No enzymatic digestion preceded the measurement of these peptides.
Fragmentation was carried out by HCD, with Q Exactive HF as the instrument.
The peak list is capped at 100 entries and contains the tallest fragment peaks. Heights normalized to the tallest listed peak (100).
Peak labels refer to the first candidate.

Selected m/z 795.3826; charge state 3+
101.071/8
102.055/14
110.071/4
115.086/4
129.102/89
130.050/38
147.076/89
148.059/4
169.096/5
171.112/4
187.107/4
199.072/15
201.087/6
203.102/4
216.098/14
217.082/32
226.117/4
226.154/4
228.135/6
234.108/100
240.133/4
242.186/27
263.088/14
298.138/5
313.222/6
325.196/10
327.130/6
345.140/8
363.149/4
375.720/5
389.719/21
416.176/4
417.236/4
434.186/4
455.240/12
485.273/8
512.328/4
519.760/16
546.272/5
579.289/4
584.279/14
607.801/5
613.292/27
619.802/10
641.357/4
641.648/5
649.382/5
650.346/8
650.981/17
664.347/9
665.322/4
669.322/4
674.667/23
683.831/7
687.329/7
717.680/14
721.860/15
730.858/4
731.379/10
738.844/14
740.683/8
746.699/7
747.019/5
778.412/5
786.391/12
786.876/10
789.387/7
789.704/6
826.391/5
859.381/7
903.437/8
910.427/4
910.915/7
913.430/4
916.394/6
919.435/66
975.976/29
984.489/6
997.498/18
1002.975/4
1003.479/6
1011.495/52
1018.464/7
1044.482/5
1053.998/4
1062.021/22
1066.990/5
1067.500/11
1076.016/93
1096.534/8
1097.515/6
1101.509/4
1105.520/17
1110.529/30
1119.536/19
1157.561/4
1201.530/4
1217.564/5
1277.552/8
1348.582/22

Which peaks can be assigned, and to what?
147.076 [y1]; 234.108 [y2]; 363.149 [y3]; 434.186 [y4]; 1018.464 [y9]; 1217.564 [y11]; 512.328 [b4]; 649.382 [b5]; 325.196 [b5²⁺]; 389.719 [b6²⁺]; 455.240 [b7²⁺]; 519.760 [b8²⁺]; 584.279 [b9²⁺]; 619.802 [b10²⁺]; 683.831 [b11²⁺]; 826.391 [b13²⁺]; 919.435 [b15²⁺]; 975.976 [b16²⁺]; 1011.495 [b17²⁺]; 1076.016 [b18²⁺]; 1119.536 [b19²⁺]; 130.050 [y1-NH3]; 216.098 [y2-H2O]; 217.082 [y2-NH3]; 345.140 [y3-H2O]; 416.176 [y4-H2O]; 859.381 [y15-H2O²⁺]; 1105.520 [y19-H2O²⁺]; 910.427 [b15-H2O²⁺]; 910.915 [b15-NH3²⁺]; 1002.975 [b17-NH3²⁺]; 1066.990 [b18-H2O²⁺]; 1067.500 [b18-NH3²⁺]; 1110.529 [b19-H2O²⁺]; 789.387 [precursor-H2O³⁺]; 789.704 [precursor-NH3³⁺]; 201.087 [EA internal]; 228.135 [VQ internal]; 101.071 [Q immonium]; 102.055 [E immonium]; 110.071 [H immonium]; 1003.479 [b17-NH3²⁺ M+1]

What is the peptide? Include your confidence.
  RKVQHEMEEAQERADIAESQ, 0.99
Another precursor seems to contribute: LKAGDSDGDGKIGIDE, 2+, precursor 795.39. Ions: 148.059 [y1]; 242.186 [b2]; 263.088 [y2]; 313.222 [b3]; 485.273 [b5]; 687.329 [b7]; 903.437 [y9]; 916.394 [b10]; 1277.552 [y13]; 1348.582 [y14]